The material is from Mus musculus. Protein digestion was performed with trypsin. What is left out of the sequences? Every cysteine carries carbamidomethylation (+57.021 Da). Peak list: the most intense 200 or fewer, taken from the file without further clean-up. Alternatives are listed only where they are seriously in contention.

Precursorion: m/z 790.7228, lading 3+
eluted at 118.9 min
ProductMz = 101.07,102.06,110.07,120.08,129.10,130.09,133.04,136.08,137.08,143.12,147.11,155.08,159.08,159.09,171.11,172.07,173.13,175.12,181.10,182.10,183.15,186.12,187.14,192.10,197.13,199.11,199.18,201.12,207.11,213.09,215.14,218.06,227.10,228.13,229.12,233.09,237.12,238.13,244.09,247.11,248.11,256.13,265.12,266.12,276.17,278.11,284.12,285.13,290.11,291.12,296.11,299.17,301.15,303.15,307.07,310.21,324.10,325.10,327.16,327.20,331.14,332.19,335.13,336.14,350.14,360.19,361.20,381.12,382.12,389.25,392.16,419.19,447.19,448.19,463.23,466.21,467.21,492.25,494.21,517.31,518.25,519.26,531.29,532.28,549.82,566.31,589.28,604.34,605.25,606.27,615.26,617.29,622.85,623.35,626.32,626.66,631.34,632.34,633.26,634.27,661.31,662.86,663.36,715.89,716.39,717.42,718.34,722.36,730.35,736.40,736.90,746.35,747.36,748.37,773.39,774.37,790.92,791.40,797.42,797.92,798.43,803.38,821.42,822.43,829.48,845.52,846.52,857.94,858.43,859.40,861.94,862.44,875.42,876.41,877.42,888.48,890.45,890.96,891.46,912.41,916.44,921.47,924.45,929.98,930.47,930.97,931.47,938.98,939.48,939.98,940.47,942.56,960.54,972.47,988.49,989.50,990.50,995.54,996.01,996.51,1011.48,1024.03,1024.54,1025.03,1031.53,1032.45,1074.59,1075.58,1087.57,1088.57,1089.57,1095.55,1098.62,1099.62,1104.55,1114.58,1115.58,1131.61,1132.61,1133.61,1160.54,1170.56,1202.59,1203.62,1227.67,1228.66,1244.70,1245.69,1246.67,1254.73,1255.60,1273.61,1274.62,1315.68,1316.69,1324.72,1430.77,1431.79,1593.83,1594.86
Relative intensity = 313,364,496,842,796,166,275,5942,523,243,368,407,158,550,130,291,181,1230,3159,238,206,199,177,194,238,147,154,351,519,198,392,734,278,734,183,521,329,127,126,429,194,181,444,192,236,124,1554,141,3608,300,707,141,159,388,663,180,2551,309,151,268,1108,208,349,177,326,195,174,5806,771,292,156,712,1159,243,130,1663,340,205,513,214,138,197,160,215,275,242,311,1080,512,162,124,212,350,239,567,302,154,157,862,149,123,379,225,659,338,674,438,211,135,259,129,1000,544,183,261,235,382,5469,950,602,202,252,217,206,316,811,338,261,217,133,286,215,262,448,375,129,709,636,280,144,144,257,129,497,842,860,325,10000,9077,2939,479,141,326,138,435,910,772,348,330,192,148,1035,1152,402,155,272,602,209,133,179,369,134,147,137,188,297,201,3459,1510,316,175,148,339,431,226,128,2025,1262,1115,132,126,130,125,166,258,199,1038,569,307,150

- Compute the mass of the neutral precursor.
  Applying (m/z − 1.00728) × 3 yields 2369.147 Da.

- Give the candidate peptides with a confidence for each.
  YCGLPGEYWLGNDKISQLTR
Posterior probability: 99%
Also possible: -

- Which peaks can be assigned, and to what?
    175.12 y_1 +R
  276.17 y_2 +T
  389.25 y_3 +L
  517.31 y_4 +Q
  604.34 y_5 +S
  717.42 y_6 +I
  845.52 y_7 +K
  960.54 y_8 +D
  1074.59 y_9 +N
  1131.61 y_10 +G
  566.31 y_10++
  1244.70 y_11 +L
  622.85 y_11++
  1430.77 y_12 +W
  715.89 y_12++
  1593.83 y_13 +Y
  797.42 y_13++
  861.94 y_14++ +E
  890.45 y_15++ +G
  938.98 y_16++ +P
  995.54 y_17++ +L
  1024.03 y_18++ +G
  324.10 b_2 +YC
  381.12 b_3 +G
  494.21 b_4 +L
  186.12 y_3-H2O++
  1114.58 y_10-NH3
  1227.67 y_11-NH3
  929.98 y_16-H2O++
  930.47 y_16-NH3++
  1095.55 y_19-NH3++
  875.42 b_15-NH3++
  296.11 a_2
  466.21 a_4
  143.12 internal-GL-CO
  155.08 internal-PG
  171.11 internal-GL
  172.07 internal-GN
  173.13 internal-IS-CO
  187.14 internal-LT-CO
  197.13 internal-LT-H2O
  201.12 internal-IS
  215.14 internal-LT
  218.06 internal-CG
  284.12 internal-PGE
  331.14 internal-CGL
  447.19 internal-PGEY
  463.23 internal-YWL
  746.35 internal-PGEYWL
  101.07 immonium Q
  102.06 immonium E
  133.04 immonium C(cam)
  136.08 immonium Y
  159.09 immonium W
  137.08 immonium Y isotope
  285.13 internal-PGE isotope
  325.10 b_2 isotope
  382.12 b_3 isotope
  448.19 internal-PGEY isotope
  467.21 a_4 isotope
  716.39 y_12++ isotope
  747.36 internal-PGEYWL isotope
  846.52 y_7 isotope
  862.44 y_14++ isotope
  890.96 y_15++ isotope
  891.46 y_15++ 2nd isotope
  930.97 y_16-NH3++ isotope
  931.47 y_16-NH3++ 2nd isotope
  939.48 y_16++ isotope
  939.98 y_16++ 2nd isotope
  940.47 y_16++ 3rd isotope
  1024.54 y_18++ isotope
  1025.03 y_18++ 2nd isotope
  1115.58 y_10-NH3 isotope
  1132.61 y_10 isotope
  1133.61 y_10 2nd isotope
  1228.66 y_11-NH3 isotope